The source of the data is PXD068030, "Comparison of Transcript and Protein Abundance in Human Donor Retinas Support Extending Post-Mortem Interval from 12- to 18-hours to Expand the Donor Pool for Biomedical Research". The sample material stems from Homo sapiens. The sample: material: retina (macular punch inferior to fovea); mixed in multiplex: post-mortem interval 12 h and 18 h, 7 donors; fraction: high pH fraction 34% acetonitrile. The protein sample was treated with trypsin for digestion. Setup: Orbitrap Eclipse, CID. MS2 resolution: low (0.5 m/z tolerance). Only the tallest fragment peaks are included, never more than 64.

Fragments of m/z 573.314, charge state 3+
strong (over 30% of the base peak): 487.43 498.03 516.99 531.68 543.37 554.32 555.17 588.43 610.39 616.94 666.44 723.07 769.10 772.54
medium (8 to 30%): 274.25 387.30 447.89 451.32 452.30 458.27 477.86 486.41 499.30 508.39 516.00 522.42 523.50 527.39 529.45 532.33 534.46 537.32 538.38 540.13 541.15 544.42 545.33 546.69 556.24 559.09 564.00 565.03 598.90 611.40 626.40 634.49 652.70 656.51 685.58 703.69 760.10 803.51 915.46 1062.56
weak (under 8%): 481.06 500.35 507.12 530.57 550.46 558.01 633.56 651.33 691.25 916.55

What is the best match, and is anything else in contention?
  [TMTpro]-SSFC[Carbamidomethyl]EFIGVLVR, probability 99%

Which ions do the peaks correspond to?
723.07 b10²⁺, 543.37 y5, 531.68 b6²⁺, 666.44 b9²⁺, 772.54 b11²⁺, 588.43 b7²⁺, 616.94 b8²⁺, 451.32 a2, 486.41 y4, 656.51 y6, 274.25 y2, 915.46 b5, 544.42 y5 isotope, 387.30 y3, 1062.56 b6, 626.40 b3, 803.51 y7, 916.55 b5 isotope

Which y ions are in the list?
y2, y3, y4, y5, y6 and y7.